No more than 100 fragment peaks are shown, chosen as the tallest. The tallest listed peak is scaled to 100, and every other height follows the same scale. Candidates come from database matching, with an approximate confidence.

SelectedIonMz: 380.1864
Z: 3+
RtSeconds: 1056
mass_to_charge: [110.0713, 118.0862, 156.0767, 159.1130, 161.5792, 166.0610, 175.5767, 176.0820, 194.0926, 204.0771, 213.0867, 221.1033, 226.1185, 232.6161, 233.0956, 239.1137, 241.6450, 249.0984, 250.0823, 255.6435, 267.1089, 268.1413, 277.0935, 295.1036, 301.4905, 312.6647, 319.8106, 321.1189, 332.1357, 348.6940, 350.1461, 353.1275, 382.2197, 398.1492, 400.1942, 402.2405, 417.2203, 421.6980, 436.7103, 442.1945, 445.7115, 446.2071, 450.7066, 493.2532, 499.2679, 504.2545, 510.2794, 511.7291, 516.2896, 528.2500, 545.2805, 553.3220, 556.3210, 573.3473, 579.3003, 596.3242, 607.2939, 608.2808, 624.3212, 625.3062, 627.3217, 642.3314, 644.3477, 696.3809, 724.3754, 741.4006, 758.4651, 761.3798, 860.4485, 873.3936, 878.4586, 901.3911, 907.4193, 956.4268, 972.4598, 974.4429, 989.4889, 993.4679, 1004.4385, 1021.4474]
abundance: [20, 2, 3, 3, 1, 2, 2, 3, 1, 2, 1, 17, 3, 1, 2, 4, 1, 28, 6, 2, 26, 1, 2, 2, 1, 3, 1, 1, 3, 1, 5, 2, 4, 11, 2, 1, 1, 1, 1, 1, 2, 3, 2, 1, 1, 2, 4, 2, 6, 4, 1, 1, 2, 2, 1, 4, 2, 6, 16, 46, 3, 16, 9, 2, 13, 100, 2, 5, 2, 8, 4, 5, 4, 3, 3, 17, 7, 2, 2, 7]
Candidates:
1. MEHPQRQNV [confident]
Modified residues: none
Molecular formula: C46H75N17O15S
Monoisotopic mass: 1137.5349 Da
Precursor mass error: +2.1 ppm
Bonds covered: 7 of 8
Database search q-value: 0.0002
Ions assigned:
110.0713 → immonium H
118.0862 → y1
233.0956 → a2
382.2197 → int. PQR
398.1492 → b3
504.2545 → y8++
510.2794 → int. PQRQ
516.2896 → y4
624.3212 → int. PQRQN
627.3217 → y5-NH3
644.3477 → y5
724.3754 → y6-NH3
741.4006 → y6
878.4586 → y7
907.4193 → b7
989.4889 → y8-H2O
1004.4385 → b8-NH3

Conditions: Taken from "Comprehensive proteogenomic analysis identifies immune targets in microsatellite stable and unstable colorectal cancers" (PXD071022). The sample was obtained from Homo sapiens. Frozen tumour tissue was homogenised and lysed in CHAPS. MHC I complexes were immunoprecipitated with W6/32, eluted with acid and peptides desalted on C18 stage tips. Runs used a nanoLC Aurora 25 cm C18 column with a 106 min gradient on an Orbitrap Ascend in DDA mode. The sample: material: primary tumor tissue (large intestine); clinical group: mucinous adenocarcinoma; extract: HLA class I peptides (W6/32 immunoprecipitation). Peptides analyzed as is, no protease digest. Mass spectrometer: Orbitrap Ascend.